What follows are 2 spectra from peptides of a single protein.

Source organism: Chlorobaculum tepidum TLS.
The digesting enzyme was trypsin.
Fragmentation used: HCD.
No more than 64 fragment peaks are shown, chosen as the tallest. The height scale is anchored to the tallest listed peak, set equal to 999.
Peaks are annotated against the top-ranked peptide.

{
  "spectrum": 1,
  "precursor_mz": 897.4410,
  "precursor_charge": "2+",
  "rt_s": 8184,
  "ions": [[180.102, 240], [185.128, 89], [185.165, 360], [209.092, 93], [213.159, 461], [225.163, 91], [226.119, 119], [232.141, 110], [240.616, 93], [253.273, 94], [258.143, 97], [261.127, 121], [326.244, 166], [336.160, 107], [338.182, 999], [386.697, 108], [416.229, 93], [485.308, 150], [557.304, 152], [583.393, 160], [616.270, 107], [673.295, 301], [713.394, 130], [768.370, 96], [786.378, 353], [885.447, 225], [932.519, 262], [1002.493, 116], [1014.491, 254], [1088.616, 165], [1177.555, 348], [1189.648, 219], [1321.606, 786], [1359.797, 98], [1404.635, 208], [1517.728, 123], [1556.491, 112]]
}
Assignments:
| m/z | ion |
|---|---|
| 338.182 | y2 |
| 1321.606 | y11 |
| 213.159 | b2 |
| 185.165 | a2 |
| 786.378 | y6 |
| 1177.555 | y9 |
| 673.295 | y5 |
| 1014.491 | y8 |
| 885.447 | y7 |
| 1404.635 | y12-64 |
| 326.244 | b3 |
| 1517.728 | y13-64 |
| 261.127 | int LM[+15.9949] |
| 616.270 | y4 |
| 768.370 | y6-18 |
Suggested sequence: VLLM[+15.9949]GSYEVLGYDYR
Match probability: 0.99

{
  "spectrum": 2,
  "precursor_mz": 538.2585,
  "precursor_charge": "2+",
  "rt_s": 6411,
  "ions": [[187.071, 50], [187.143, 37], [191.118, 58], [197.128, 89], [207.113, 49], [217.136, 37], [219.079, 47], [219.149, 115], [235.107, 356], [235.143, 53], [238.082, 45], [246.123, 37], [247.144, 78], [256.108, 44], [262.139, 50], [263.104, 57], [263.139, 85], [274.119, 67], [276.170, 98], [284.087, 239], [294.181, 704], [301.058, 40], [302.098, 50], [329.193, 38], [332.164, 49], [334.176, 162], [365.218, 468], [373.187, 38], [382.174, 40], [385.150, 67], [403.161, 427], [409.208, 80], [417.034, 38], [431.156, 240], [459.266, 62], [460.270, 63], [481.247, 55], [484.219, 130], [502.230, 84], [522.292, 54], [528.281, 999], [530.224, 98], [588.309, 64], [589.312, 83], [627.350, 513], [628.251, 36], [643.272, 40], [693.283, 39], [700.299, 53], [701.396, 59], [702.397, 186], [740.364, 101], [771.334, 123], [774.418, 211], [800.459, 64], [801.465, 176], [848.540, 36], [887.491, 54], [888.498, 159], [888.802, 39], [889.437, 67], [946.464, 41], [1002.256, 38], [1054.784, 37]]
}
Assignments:
| m/z | ion |
|---|---|
| 528.281 | y4 |
| 294.181 | y2 |
| 627.350 | y5 |
| 365.218 | y3 |
| 235.107 | int YA |
| 431.156 | b4-18 |
| 284.087 | b3-18 |
| 774.418 | y6 |
| 334.176 | int VYA |
| 219.149 | int FV-28 |
| 530.224 | b5-18 |
| 276.170 | y2-18 |
| 263.139 | int VY |
| 247.144 | int FV |
| 889.437 | y7 |
| 263.104 | int DF |
| 481.247 | int FVYA |
| 235.143 | int VY-28 |
| 302.098 | b3 |
| 187.071 | b2 |
| 207.113 | int YA-28 |
| 946.464 | y8 |
| 382.174 | int YAF |
| 693.283 | b6-18 |
Suggested sequence: EGDFVYAFK
Match probability: 0.99
Probable co-eluting peptide: WSVIENGLR, 2+, precursor 537.29. Ions: b2 274.119, b3 373.187, y4 459.266, y5 588.309, y6 701.396, y7 800.459, y8 887.491

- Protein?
  Chlorobiumquinone synthase BchC related protein (CT1197, Q8KD57).

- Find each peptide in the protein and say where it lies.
  EGDFVYAFK (85-93), VLLMGSYEVLGYDYR (236-250).

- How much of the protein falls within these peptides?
  Together they cover 24 out of 318 residues (8%).